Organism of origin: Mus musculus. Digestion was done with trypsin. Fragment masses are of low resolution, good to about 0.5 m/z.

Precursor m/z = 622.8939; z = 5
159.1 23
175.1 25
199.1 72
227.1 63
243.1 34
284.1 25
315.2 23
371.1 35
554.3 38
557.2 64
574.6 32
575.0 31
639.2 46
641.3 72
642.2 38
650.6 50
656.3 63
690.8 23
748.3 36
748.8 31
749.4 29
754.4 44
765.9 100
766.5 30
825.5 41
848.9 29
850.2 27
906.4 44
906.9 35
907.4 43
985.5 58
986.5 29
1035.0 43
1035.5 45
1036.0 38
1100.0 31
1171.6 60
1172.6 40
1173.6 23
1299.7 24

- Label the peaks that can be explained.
  765.9 [y20+++], 641.3 [y5], 557.2 [b5], 656.3 [b6], 1171.6 [y9], 985.5 [y8], 650.6 [y10++ or b12++], 1035.5 [y18++], 906.4 [b17++ or y15++], 754.4 [y6], 825.5 [y7], 1172.6 [y9 isotope], 554.3 [y4], 642.2 [y5 isotope], 371.1 [b3], 243.1 [b2], 1100.0 [y19++], 986.5 [y8 isotope], 848.9 [y14++], 175.1 [y1], 1299.7 [y10], 159.1 [W immonium], 690.8 [y18+++ or y11-H2O++]

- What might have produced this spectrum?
    NQQEGVC(+57.02)PEGSIDNSPVKWC(+57.02)ALSHLER (0.99)

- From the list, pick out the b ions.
  b2, b3, b5 and b6.

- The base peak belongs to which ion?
  That peak, m/z 765.9, is y20+++: the last 20 residues (PEGSIDNSPVKWCALSHLER), charge 3+.

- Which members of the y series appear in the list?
  y1, y4, y5, y6, y7, y8, y9, y10, y14, y18, y19 and y20.